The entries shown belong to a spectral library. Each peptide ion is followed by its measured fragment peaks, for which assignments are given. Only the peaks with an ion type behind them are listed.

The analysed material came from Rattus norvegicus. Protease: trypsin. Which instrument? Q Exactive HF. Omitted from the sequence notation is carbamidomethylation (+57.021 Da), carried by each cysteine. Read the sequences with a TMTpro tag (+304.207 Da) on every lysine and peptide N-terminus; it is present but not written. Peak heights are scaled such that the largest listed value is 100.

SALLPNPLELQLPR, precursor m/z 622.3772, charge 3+
```text
175.119 | 4 y1
183.149 | 11 LP-CO internal
184.108 | 9 PN-CO internal
211.144 | 6 LP internal
212.103 | 31 PN internal
255.145 | 6 y2-NH3
272.172 | 10 y2
305.214 | 3 intact tag
340.187 | 7 PLE internal
371.192 | 2 ELQ internal
385.255 | 5 y3
392.246 | 9 b1
435.288 | 3 a2
445.272 | 2 b2-H2O
463.283 | 33 b2
513.314 | 9 y4
548.372 | 12 a3
576.367 | 88 b3
581.330 | 3 PLELQ internal
626.398 | 25 y5
661.456 | 8 a4
689.451 | 77 b4
694.412 | 3 PLELQL internal
755.441 | 47 y6
868.524 | 22 y7
872.550 | 2 a6
900.547 | 16 b6
947.567 | 2 y8-H2O
948.557 | 2 y8-NH3
965.577 | 100 y8
1062.594 | 2 y9-NH3
1079.620 | 12 y9
1159.647 | 3 y10-NH3
1176.673 | 21 y10
```
Certainty: 0.99

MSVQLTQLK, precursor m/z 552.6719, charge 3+
```text
187.144 | 2 LT-CO internal
197.128 | 12 LT-H2O internal
212.103 | 2 TQ-H2O internal
214.155 | 4 QL-CO internal
215.139 | 4 LT internal
228.134 | 2 VQ internal
230.113 | 9 TQ internal
242.150 | 2 QL internal
305.214 | 7 intact tag
325.187 | 7 QLT-H2O internal
343.197 | 2 QLT internal
408.260 | 2 a1
436.255 | 15 b1
451.320 | 68 y1
495.292 | 2 a2
505.276 | 17 b2-H2O
523.287 | 49 b2
564.404 | 51 y2
594.360 | 11 a3
604.345 | 17 b3-H2O
622.355 | 67 b3
674.453 | 10 y3-H2O
675.436 | 14 y3-NH3
692.463 | 18 y3
722.419 | 9 a4
750.414 | 100 b4
793.510 | 15 y4
835.502 | 3 a5
846.471 | 2 b5-NH3
863.497 | 16 b5
906.594 | 3 y5
946.533 | 7 b6-H2O
964.545 | 7 b6
```
Certainty: 0.99

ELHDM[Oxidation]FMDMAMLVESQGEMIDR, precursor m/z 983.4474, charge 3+
```text
110.071 | 3 immonium H
175.119 | 12 y1
263.069 | 1 DM[Oxidation] internal
290.146 | 2 y2
318.111 | 1 DMA internal
403.230 | 1 y3
434.257 | 5 b1
534.270 | 5 y4
547.340 | 6 b2
656.405 | 4 a3
663.313 | 1 y5
684.399 | 9 b3
720.334 | 9 y6
799.426 | 26 b4
831.365 | 2 y7-NH3
848.391 | 5 y7
882.463 | 9 b5-CH4SO
935.424 | 21 y8
946.461 | 25 b5
1029.532 | 5 b6-CH4SO
1046.453 | 4 y9-H2O
1064.466 | 27 y9
1065.535 | 14 a6
1093.530 | 21 b6
1160.573 | 3 b7-CH4SO
1163.535 | 29 y10
1196.575 | 3 a7
1224.570 | 9 b7
1275.599 | 36 b8-CH4SO
1276.620 | 21 y11
1321.587 | 4 b8-H2O
1339.597 | 100 b8
1406.640 | 8 b9-CH4SO
1407.660 | 17 y12
1442.643 | 9 a9
1452.626 | 2 b9-H2O
1470.638 | 33 b9
1477.676 | 15 b10-CH4SO
1513.680 | 3 a10
1523.664 | 3 b10-H2O
1541.674 | 54 b10
1608.716 | 2 b11-CH4SO
1609.737 | 6 y14
1672.715 | 9 b11
1724.763 | 5 y15
1785.798 | 2 b12
1855.803 | 2 y16
```
Certainty: 0.99

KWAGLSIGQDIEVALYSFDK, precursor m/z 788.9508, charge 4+
```text
120.081 | 6 immonium F
136.076 | 10 immonium Y
186.087 | 1 GQ internal
201.123 | 3 LS internal
223.107 | 1 YS-CO internal
229.118 | 2 DI internal
243.134 | 1 IE internal
244.093 | 1 QD internal
251.102 | 1 YS internal
301.114 | 4 GQD internal
305.214 | 2 intact tag
358.161 | 1 DIE internal
414.198 | 2 IGQD internal
451.320 | 14 y1
566.346 | 17 y2
713.415 | 15 y3
737.517 | 2 b1
782.434 | 1 y4-H2O
800.447 | 23 y4
923.595 | 2 b2
963.510 | 14 y5
994.633 | 3 b3
1051.654 | 3 b4
1076.595 | 3 y6
1136.744 | 2 a5
1147.633 | 2 y7
1164.738 | 15 b5
1233.759 | 9 b6-H2O
1251.770 | 24 b6
1336.859 | 2 a7
1346.843 | 11 b7-H2O
1364.854 | 29 b7
1421.876 | 14 b8
1521.938 | 2 a9
1549.934 | 17 b9
1646.949 | 3 b10-H2O
1647.940 | 4 b10-NH3
1664.960 | 100 b10
1750.050 | 3 a11
1778.044 | 25 b11
1879.091 | 3 a12
1889.073 | 4 b12-H2O
1907.087 | 63 b12
1978.160 | 1 a13
2006.156 | 12 b13
2059.176 | 1 b14-H2O
2077.192 | 11 b14
```
Certainty: 0.99

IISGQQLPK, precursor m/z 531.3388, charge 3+
```text
145.061 | 5 SG internal
158.092 | 2 GQ-CO internal
186.087 | 10 GQ internal
257.124 | 2 QQ internal
273.119 | 7 SGQ internal
305.214 | 8 intact tag
390.303 | 6 a1
418.298 | 30 b1
451.320 | 24 y1
503.387 | 1 a2
548.373 | 100 y2
590.419 | 1 a3
600.404 | 8 b3-H2O
618.414 | 31 b3
657.425 | 9 b4-H2O
661.456 | 4 y3
675.436 | 22 b4
775.499 | 6 a5
785.481 | 1 b5-H2O
803.494 | 28 b5
914.529 | 2 b6-NH3
931.555 | 20 b6
```
Certainty: 0.99

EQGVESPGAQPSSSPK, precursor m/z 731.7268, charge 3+
```text
155.081 | 14 PG internal
157.097 | 8 GV internal
167.081 | 3 SP-H2O internal
185.092 | 10 SP internal
198.124 | 3 QP-CO internal
226.118 | 15 QP internal
242.113 | 7 SPG internal
254.113 | 6 PSS-H2O internal
272.124 | 2 PSS internal
305.214 | 4 intact tag
313.150 | 5 QPS internal
354.177 | 29 PGAQ internal
359.156 | 4 PSSS internal
434.256 | 12 b1
451.320 | 13 y1
548.372 | 100 y2
562.315 | 11 b2
619.337 | 29 b3
635.404 | 21 y3
690.411 | 12 a4
704.426 | 2 y4-H2O
718.405 | 47 b4
722.436 | 20 y4
809.468 | 20 y5
819.452 | 9 a5
847.447 | 66 b5
888.513 | 7 y6-H2O
906.523 | 100 y6
916.468 | 24 b6-H2O
934.479 | 85 b6
1016.569 | 8 y7-H2O
1017.555 | 4 y7-NH3
1070.541 | 3 b8-H2O
1088.553 | 16 b8
1131.597 | 6 a9
1141.576 | 3 b9-H2O
1159.591 | 23 b9
1242.665 | 4 y10-NH3
1259.659 | 4 a10
1259.692 | 5 y10
1269.638 | 3 b10-H2O
1287.650 | 20 b10
```
Certainty: 0.99